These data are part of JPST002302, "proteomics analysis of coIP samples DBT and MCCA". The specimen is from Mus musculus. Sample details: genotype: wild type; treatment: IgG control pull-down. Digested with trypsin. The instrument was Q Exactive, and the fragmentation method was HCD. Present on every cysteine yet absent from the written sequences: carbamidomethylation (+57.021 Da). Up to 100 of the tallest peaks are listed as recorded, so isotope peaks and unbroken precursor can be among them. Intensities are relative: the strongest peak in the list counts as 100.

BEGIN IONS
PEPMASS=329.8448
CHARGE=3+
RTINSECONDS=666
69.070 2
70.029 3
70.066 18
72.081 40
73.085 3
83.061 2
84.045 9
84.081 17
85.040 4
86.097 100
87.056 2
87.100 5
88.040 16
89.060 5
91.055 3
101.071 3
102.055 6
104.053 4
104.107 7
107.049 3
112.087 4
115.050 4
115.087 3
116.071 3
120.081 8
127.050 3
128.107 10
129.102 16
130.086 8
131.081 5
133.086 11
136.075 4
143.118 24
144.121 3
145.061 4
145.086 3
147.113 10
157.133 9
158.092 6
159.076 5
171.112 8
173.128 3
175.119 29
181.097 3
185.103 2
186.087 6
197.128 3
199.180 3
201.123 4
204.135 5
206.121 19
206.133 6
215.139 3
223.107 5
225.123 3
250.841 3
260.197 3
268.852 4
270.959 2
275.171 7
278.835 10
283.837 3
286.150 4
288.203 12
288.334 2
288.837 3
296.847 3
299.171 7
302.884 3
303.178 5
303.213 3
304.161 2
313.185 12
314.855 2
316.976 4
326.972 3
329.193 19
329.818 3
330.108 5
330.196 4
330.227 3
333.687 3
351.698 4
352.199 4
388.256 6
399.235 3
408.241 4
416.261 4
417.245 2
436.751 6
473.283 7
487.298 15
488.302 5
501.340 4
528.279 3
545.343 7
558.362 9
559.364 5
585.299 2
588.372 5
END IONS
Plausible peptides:
- DGLREEIR (99%)
Modified residues: none
Formula: C40H70N14O15
Theoretical neutral mass: 986.5145 Da
Error: -2.0 ppm
Explained intensity: 29%
Bond coverage: 6 of 7
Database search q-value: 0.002
From protein: Syncoilin (Sync, Q9EPM5)
Species: Mus musculus
Order not shown by the fragments: R4-E5
Labelled peaks: 84.05 imm(E-H2O), 86.10 imm(L/I), 87.10 imm(L/I) isotope, 88.04 a1, 102.06 imm(E), 112.09 imm(R-NH3), 145.06 a2, 158.09 y1-NH3, 175.12 y1, 288.20 y2, 351.70 y5++, 399.24 y3-H2O, 408.24 y6++, 417.25 y3, 436.75 y7++, 528.28 y4-H2O